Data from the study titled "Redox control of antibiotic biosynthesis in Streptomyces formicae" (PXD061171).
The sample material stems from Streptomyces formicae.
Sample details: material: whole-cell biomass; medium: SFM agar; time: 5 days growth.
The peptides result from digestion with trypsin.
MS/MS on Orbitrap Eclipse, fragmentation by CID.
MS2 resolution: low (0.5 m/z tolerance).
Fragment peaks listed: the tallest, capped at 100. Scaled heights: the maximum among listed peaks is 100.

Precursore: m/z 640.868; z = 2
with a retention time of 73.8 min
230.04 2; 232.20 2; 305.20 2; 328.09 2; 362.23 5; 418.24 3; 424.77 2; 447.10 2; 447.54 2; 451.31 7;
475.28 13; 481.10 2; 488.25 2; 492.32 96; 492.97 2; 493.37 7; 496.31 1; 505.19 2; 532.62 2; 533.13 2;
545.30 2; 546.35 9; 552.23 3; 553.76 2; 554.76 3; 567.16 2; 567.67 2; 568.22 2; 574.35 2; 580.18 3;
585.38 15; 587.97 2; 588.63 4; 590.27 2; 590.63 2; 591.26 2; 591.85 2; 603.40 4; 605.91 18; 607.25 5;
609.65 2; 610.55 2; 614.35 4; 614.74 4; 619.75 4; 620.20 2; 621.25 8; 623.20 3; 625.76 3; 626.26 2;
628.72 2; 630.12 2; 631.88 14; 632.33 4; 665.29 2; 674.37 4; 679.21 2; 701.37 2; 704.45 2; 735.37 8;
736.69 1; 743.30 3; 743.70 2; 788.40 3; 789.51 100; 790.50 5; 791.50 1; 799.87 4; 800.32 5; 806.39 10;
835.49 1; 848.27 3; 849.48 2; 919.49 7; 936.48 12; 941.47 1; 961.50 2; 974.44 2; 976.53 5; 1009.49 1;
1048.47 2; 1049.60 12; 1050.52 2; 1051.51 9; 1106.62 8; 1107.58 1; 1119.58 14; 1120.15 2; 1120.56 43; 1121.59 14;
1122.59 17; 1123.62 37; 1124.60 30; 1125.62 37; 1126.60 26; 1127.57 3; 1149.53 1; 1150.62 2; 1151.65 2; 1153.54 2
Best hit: [TMTpro]-GLAGADFLGR, 99%
Mods: a TMTpro tag on the N-terminus | Formula: C51[13C]7H94N14[15N]2O16 | Calculated mass: 1279.7209 Da | Backbone bonds with an ion: 9 of 9 | Organism: Streptomyces formicae | Observed mass: 1279.721 Da
Interpreted peaks: [(492.32, "y4"), (607.25, "y5"), (735.37, "y7"), (806.39, "y8"), (919.49, "y9"), (362.23, "b1"), (475.28, "b2"), (546.35, "b3"), (603.40, "b4"), (674.37, "b5"), (789.51, "b6"), (936.48, "b7"), (1049.60, "b8"), (1106.62, "b9"), (788.40, "y8-H2O"), (585.38, "b4-H2O"), (631.88, "parent-H2O++"), (790.50, "b6 isotope"), (1050.52, "b8 isotope"), (1107.58, "b9 isotope")]